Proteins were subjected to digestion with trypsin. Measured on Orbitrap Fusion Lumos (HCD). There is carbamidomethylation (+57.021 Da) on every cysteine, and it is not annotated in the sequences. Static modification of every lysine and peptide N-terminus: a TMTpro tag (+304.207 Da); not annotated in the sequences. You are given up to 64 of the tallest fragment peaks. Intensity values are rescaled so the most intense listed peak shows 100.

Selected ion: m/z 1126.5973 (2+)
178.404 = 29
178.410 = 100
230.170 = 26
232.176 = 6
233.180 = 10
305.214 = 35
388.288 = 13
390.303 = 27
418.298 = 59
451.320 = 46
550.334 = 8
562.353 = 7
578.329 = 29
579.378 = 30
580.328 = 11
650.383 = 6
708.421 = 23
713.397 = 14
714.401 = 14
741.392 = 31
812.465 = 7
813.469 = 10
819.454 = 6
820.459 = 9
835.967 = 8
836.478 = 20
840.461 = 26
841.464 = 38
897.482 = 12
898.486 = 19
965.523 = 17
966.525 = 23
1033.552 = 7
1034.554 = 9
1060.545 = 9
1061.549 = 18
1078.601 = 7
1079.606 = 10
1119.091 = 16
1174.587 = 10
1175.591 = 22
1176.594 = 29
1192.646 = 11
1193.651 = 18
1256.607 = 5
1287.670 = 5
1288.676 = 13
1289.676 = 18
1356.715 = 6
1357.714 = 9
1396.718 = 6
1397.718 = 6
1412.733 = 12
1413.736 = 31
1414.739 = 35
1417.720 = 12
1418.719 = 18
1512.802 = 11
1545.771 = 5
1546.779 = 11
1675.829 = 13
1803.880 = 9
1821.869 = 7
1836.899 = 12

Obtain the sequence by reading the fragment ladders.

Precursor neutral mass is 2251.180 Da (m/z 1126.5973, charge state 2+).

For the y series, read from the C-terminus and start from water plus a proton (19.018):
y1 451.320: +432.302 = K(+304.21)
y2 579.378: +128.058 = Q
y3 708.421: +129.043 = E
y4 836.478: +128.057 = Q
y5 965.523: +129.045 = E
y6 1078.601: +113.078 = L/I
y7 1192.646: +114.045 = N
y9 1412.733: +220.087 = maybe G + Y; order not shown
From the final y ion to the full peptide (MH+): 839.45 = a gap, not read here

The b series goes from the N-terminus, and its starting value is a proton (1.007):
b1 418.298: +417.291 = L/I with the terminal +304.21
b2 578.329: +160.031 = C(+57.02)
b3 741.392: +163.063 = Y
b4 840.461: +99.069 = V
b5 897.482: +57.021 = G
b6 1060.545: +163.063 = Y
b7 1174.587: +114.042 = N
b8 1287.670: +113.083 = L/I

The matching sequence is LCYVGYNIEQEQK, which has a calculated mass of 2251.180 Da. Caveat: nothing in these steps tells L from I.

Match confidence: very strong
Identified fragments: 418.298 -> b(1); 451.320 -> y(1); 305.214 -> whole tag; 741.392 -> b(3); 579.378 -> y(2); 578.329 -> b(2); 390.303 -> a(1); 840.461 -> b(4); 708.421 -> y(3); 836.478 -> y(4); 965.523 -> y(5); 713.397 -> a(3); 1412.733 -> y(9); 897.482 -> b(5); 1192.646 -> y(7); 1174.587 -> b(7); 1060.545 -> b(6); 550.334 -> a(2); 812.465 -> a(4); 562.353 -> y(2)-NH3; 1078.601 -> y(6); 819.454 -> y(4)-NH3; 1287.670 -> b(8)